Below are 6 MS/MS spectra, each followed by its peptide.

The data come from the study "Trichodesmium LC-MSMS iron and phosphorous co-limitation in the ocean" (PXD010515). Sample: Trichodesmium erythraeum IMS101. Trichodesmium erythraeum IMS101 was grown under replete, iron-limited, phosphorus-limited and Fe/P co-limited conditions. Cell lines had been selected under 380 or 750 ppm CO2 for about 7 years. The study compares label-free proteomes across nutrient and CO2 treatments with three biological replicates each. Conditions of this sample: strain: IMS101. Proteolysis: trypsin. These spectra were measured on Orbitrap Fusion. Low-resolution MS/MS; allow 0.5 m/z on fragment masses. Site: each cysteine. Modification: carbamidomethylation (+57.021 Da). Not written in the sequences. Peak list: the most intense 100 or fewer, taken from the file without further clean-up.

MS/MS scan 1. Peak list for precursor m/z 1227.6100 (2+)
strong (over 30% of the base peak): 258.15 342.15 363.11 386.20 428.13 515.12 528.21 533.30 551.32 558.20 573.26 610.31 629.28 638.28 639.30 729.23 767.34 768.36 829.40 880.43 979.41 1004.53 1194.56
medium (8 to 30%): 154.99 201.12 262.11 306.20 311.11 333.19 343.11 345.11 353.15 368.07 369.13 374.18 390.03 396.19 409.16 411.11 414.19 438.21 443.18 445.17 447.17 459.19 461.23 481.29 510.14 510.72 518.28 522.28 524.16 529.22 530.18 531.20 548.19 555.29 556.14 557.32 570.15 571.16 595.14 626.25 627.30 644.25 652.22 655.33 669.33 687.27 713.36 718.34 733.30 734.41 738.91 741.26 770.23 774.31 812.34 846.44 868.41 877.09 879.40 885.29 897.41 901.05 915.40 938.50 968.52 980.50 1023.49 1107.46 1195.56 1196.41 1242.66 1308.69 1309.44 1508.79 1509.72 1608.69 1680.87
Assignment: LSQFNANATAEISQVIESFEQK
Estimated confidence: probable, 90%
Peak annotations:
201.12	b2
258.15	y2-NH3
311.11	b3-H2O
386.20	y3-H2O
459.19	b4-NH3
551.32	y4
573.26	b5-NH3
638.28	y5
644.25	b6-NH3
767.34	y6
829.40	b8-NH3
846.44	b8
880.43	y7
897.41	y16 2+
979.41	y8
980.50	y8 M+1
1107.46	y9
1194.56	y10
1195.56	y10 M+1
1242.66	b12-H2O
1608.69	y14

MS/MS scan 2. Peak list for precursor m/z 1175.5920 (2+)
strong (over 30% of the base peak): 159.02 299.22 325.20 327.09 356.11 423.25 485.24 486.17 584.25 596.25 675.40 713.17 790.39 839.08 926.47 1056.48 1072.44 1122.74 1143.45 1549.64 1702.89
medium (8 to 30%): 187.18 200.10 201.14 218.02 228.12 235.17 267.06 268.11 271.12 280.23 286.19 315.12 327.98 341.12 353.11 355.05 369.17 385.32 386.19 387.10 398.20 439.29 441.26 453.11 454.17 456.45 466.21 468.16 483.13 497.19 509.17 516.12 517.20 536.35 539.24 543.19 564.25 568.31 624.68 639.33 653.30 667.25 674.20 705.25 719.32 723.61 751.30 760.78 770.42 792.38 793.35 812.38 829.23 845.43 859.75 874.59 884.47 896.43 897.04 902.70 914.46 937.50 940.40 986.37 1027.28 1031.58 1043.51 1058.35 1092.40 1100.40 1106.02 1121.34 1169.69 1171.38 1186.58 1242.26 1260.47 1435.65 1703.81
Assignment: QAVWVPGLGSAIAYM[Oxidation]DTQDIAK
Estimated confidence: probable, 85%
Not ruled out: something unlisted [outside chance, 15%]
Peak annotations:
159.02	imm(W)
200.10	b2
218.02	y2
271.12	a3
299.22	b3
468.16	b4-NH3
485.24	b4
486.17	b4 M+1
584.25	b5
653.30	a6
675.40	y6
790.39	y7
937.50	y8
1100.40	y9
1171.38	y10

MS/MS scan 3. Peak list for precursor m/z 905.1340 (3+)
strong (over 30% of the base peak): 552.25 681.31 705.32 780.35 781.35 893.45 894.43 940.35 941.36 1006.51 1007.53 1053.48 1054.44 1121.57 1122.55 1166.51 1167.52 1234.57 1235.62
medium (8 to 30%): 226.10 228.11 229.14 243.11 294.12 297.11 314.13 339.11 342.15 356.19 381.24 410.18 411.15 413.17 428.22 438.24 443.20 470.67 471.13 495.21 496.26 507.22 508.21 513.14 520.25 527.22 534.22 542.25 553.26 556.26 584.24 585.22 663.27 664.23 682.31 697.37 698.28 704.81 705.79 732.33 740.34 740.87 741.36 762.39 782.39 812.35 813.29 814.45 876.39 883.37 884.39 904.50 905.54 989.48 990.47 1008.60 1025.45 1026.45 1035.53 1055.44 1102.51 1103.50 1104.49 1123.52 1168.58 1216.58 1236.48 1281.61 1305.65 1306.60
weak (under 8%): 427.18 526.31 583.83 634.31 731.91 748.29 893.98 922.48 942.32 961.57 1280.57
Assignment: M[Oxidation]EGHLLDAGLINQALDLIVEGGGSFK
Estimated confidence: secure, 99%
Peak annotations:
294.12	y2
381.24	y3
438.24	y4
470.67	b9 2+
471.13	b4
495.21	y5
496.26	y5 M+1
527.22	b10 2+
534.22	y6-H2O
552.25	y6
553.26	y6 M+1
556.26	a5
583.83	b11 2+
584.24	b5
585.22	b5 M+1
663.27	y7-H2O
681.31	y7
682.31	y7 M+1
697.37	b6
698.28	b6 M+1
705.32	b13 2+
740.34	b14 2+
762.39	y8-H2O
780.35	y8
781.35	y8 M+1
812.35	b7
813.29	b7 M+1
876.39	y9-NH3
883.37	b8
893.45	y9
922.48	b9-H2O
940.35	b9
941.36	b9 M+1
989.48	y10-NH3
1006.51	y10
1025.45	a10
1053.48	b10
1104.49	y11-NH3
1121.57	y11
1122.55	y11 M+1
1166.51	b11
1167.52	b11 M+1
1234.57	y12
1280.57	b12
1305.65	y13
1306.60	y13 M+1

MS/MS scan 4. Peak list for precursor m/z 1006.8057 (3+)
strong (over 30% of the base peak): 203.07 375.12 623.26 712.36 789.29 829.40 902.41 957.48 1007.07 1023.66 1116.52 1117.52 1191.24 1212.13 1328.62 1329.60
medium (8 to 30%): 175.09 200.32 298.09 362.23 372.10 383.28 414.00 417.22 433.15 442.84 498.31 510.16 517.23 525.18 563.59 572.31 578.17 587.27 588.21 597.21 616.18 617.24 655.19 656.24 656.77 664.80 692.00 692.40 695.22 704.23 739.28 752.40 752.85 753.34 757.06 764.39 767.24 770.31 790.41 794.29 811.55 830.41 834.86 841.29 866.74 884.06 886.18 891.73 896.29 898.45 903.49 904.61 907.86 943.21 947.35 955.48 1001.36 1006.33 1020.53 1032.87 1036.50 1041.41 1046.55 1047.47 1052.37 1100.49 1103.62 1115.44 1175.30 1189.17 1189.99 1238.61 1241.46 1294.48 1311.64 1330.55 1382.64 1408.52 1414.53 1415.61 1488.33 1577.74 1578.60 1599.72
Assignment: AMVLCHELSEDEYLPNCKPTVDIER
Estimated confidence: secure, 99%
Peak annotations:
175.09	y1
203.07	b2
417.22	y3
664.80	y11 2+
712.36	b6
789.29	b13 2+
829.40	y7
830.41	y7 M+1
841.29	b7
957.48	y8
1032.87	y17 2+
1041.41	b9
1100.49	y9-NH3
1117.52	y9
1311.64	y11-NH3
1328.62	y11
1329.60	y11 M+1
1414.53	b12
1415.61	b12 M+1
1577.74	b13
1578.60	b13 M+1

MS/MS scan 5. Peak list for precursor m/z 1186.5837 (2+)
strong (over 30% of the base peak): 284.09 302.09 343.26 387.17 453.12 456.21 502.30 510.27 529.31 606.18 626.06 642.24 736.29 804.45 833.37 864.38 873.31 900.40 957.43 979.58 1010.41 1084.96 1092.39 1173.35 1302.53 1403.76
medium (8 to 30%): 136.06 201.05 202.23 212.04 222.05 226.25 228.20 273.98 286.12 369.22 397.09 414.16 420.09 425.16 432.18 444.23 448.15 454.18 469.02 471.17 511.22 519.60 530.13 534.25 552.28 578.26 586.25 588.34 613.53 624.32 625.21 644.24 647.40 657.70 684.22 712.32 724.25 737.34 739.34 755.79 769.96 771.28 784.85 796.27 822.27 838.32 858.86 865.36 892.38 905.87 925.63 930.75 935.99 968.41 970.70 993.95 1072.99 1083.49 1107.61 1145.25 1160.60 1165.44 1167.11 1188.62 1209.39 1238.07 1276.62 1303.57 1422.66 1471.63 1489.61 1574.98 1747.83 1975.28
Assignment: EGDIINIDVTPILDGYHGDTSK
Estimated confidence: probable, 90%
Peak annotations:
136.06	imm(Y)
273.98	a3
284.09	b3-H2O
302.09	b3
387.17	a4
397.09	b4-H2O
432.18	y4-H2O
510.27	b5-H2O
624.32	b6-H2O
625.21	b6-NH3
642.24	b6
644.24	y6
864.38	y8
865.36	y8 M+1
979.58	y9 or y18 2+
1092.39	y10
1188.62	y11-NH3
1302.53	y12
1303.57	y12 M+1
1403.76	y13

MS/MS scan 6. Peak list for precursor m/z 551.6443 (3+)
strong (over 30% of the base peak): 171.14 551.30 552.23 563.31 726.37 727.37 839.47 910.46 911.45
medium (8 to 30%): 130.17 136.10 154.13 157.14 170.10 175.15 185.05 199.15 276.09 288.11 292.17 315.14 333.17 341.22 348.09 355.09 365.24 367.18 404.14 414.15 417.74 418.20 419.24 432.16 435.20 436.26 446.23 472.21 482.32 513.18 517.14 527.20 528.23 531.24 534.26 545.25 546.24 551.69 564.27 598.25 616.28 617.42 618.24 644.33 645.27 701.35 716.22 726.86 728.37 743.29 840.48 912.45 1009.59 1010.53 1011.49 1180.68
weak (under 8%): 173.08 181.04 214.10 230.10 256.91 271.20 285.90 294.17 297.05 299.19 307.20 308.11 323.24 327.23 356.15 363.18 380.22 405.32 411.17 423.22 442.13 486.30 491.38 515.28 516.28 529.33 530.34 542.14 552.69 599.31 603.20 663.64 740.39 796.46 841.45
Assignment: VVSGMGIVAIYQFLR
Estimated confidence: secure, 99%
Peak annotations:
136.10	imm(Y)
157.14	y1-H2O
171.14	a2
175.15	y1
199.15	b2
271.20	y2-NH3
288.11	y2
315.14	a4
418.20	y3-NH3
419.24	y3-NH3 M+1
435.20	y3
513.18	b6-H2O
531.24	b6
563.31	y4
644.33	b7
645.27	b7 M+1
726.37	y5
796.46	b9-H2O
839.47	y6
840.48	y6 M+1
910.46	y7
1009.59	y8